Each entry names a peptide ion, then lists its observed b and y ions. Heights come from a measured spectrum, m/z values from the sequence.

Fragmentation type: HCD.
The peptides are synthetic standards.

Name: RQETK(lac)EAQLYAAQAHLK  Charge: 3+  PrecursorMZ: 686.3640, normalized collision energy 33
m=901.4890 i=100 (y8)
m=1043.5116 i=84 (b8)
m=844.4159 i=83 (b6)
m=738.4257 i=77 (y7)
m=915.4531 i=52 (b7)
m=667.3886 i=51 (y6)
m=715.3734 i=41 (b5)
m=1014.5731 i=40 (y9)
m=1156.5957 i=35 (b9)
m=458.2302 i=30 (b7²⁺)
m=422.7116 i=27 (b6²⁺)
m=397.2558 i=24 (y3)
m=578.8015 i=23 (b9²⁺)
m=468.2929 i=21 (y4)
m=515.2573 i=16 (b4)
m=414.2096 i=15 (b3)
m=596.3515 i=15 (y5)
m=522.2595 i=12 (b8²⁺)
m=147.1128 i=12 (y1)
m=451.2481 i=9 (y8²⁺)
m=358.1903 i=9 (b5²⁺)
m=260.1969 i=8 (y2)
m=1142.6317 i=8 (y10)
m=369.7165 i=4 (y7²⁺)
m=285.1670 i=3 (b2)
m=1213.6688 i=3 (y11)
m=1319.6591 i=3 (b10)
m=507.7902 i=2 (y9²⁺)
m=660.3331 i=2 (b10²⁺)
m=334.1979 i=2 (y6²⁺)
m=695.8517 i=1 (b11²⁺)

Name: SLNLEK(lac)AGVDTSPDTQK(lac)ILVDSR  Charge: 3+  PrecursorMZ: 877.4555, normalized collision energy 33
m=262.1510 i=100 (y2)
m=589.3304 i=57 (y5)
m=1343.7166 i=55 (y11)
m=702.4145 i=53 (y6)
m=377.1779 i=43 (y3)
m=902.5306 i=40 (y7)
m=175.1190 i=35 (y1)
m=315.1663 i=29 (b3)
m=476.2463 i=27 (y4)
m=201.1234 i=22 (b2)
m=557.2930 i=18 (b5)
m=672.3619 i=17 (y11²⁺)
m=428.2504 i=13 (b4)
m=1030.5891 i=13 (y8)
m=1131.6368 i=12 (y9)
m=1246.6637 i=12 (y10)
m=757.4091 i=11 (b6)
m=828.4462 i=9 (b7)
m=885.4677 i=7 (b8)
m=1646.8231 i=5 (y14)
m=984.5360 i=5 (b9)
m=1430.7485 i=5 (y12)

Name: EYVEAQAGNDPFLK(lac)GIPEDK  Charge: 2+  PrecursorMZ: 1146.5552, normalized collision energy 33
m=488.2351 i=100 (y4)
m=1215.6620 i=29 (y10)
m=262.1397 i=28 (y2)
m=658.3406 i=20 (y6)
m=293.1132 i=19 (b2)
m=858.4567 i=15 (y7)
m=1501.7533 i=9 (y13)
m=392.1816 i=8 (b3)
m=1572.7904 i=7 (y14)
m=147.1128 i=7 (y1)

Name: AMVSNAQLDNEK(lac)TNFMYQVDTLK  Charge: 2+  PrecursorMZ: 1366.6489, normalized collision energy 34
m=476.2715 i=100 (y4)
m=866.4618 i=95 (y7)
m=703.3985 i=75 (y6)
m=203.0849 i=74 (b2)
m=997.5023 i=69 (y8)
m=1359.6613 i=66 (y11)
m=575.3399 i=65 (y5)
m=574.2654 i=58 (b6)
m=1258.6136 i=53 (y10)
m=361.2445 i=49 (y3)
m=1559.7775 i=33 (y12)
m=302.1533 i=33 (b3)
m=1144.5707 i=30 (y9)
m=1917.8899 i=27 (y15)
m=260.1969 i=25 (y2)
m=147.1128 i=25 (y1)
m=1688.8199 i=20 (y13)
m=503.2282 i=18 (b5)
m=702.3239 i=16 (b7)
m=389.1853 i=16 (b4)
m=1173.5205 i=10 (b11)
m=1802.8629 i=9 (y14)
m=815.4080 i=8 (b8)

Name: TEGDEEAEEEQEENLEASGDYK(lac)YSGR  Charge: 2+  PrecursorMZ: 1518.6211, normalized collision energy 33
m=1104.4956 i=100 (y9)
m=845.4152 i=94 (y6)
m=482.2358 i=80 (y4)
m=1304.5753 i=80 (y11)
m=1175.5327 i=78 (y10)
m=319.1725 i=78 (y3)
m=1017.4636 i=61 (y8)
m=682.3519 i=55 (y5)
m=1119.3960 i=36 (b10)
m=1660.7449 i=34 (y14)
m=403.1460 i=31 (b4)

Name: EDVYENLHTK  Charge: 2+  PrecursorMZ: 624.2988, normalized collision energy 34
m=245.0768 i=100 (b2)
m=904.4523 i=94 (y7)
m=741.3890 i=66 (y6)
m=385.2194 i=42 (y3)
m=612.3464 i=38 (y5)
m=147.1128 i=23 (y1)
m=248.1605 i=22 (y2)
m=1003.5208 i=19 (y8)
m=344.1452 i=19 (b3)
m=498.3035 i=14 (y4)
m=452.7298 i=13 (y7²⁺)
m=1118.5476 i=6 (y9)
m=502.2640 i=3 (y8²⁺)
m=1000.4371 i=2 (b8)
m=507.2086 i=1 (b4)
m=559.7775 i=1 (y9²⁺)
m=750.2941 i=1 (b6)
m=371.1981 i=1 (y6²⁺)

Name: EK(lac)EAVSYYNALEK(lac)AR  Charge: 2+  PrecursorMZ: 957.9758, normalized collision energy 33
m=1286.6376 i=100 (y10)
m=1036.5422 i=42 (y8)
m=175.1190 i=42 (y1)
m=1199.6055 i=35 (y9)
m=330.1660 i=34 (b2)
m=459.2086 i=25 (b3)
m=873.4789 i=21 (y7)
m=1385.7059 i=20 (y11)
m=1585.7856 i=20 (y13)
m=1456.7430 i=19 (y12)
m=246.1561 i=12 (y2)
m=530.2457 i=9 (b4)
m=575.3148 i=9 (y4)

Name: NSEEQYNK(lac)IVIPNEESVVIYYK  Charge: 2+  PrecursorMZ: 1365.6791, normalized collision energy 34
m=1340.6732 i=100 (y11)
m=685.3920 i=40 (y5)
m=1065.4484 i=38 (b8)
m=586.3235 i=34 (y4)
m=310.1761 i=33 (y2)
m=473.2395 i=33 (y3)
m=1552.8257 i=30 (y13)
m=1453.7573 i=27 (y12)
m=588.2260 i=22 (b5)
m=460.1674 i=19 (b4)
m=751.2893 i=17 (b6)
m=202.0822 i=17 (b2)
m=331.1248 i=15 (b3)
m=871.4924 i=13 (y7)
m=147.1128 i=12 (y1)

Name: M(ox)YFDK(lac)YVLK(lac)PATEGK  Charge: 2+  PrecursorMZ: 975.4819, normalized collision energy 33
m=602.3144 i=100 (y6)
m=311.1060 i=19 (b2)
m=802.4305 i=19 (y7)
m=915.5146 i=15 (y8)
m=458.1744 i=15 (b3)
m=1014.5830 i=14 (y9)
m=1177.6464 i=12 (y10)
m=434.2245 i=9 (y4)
m=573.2014 i=7 (b4)
m=204.1343 i=6 (y2)
m=1639.8578 i=6 (y13)
m=1492.7893 i=6 (y12)
m=936.3808 i=6 (b6)
m=773.3174 i=5 (b5)
m=147.1128 i=5 (y1)
m=1377.7625 i=4 (y11)
m=333.1768 i=4 (y3)
m=505.2617 i=4 (y5)
m=1035.4492 i=3 (b7)

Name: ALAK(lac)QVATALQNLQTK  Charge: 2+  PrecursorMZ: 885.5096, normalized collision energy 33
m=1087.6106 i=100 (y10)
m=147.1128 i=95 (y1)
m=1016.5735 i=56 (y9)
m=915.5258 i=54 (y8)
m=1186.6790 i=52 (y11)
m=185.1284 i=50 (b2)
m=428.2504 i=46 (b8²⁺)
m=603.3461 i=41 (y5)
m=1314.7375 i=40 (y12)
m=256.1656 i=28 (b3)
m=456.2816 i=22 (b4)
m=489.3031 i=21 (y4)
m=844.4887 i=20 (y7)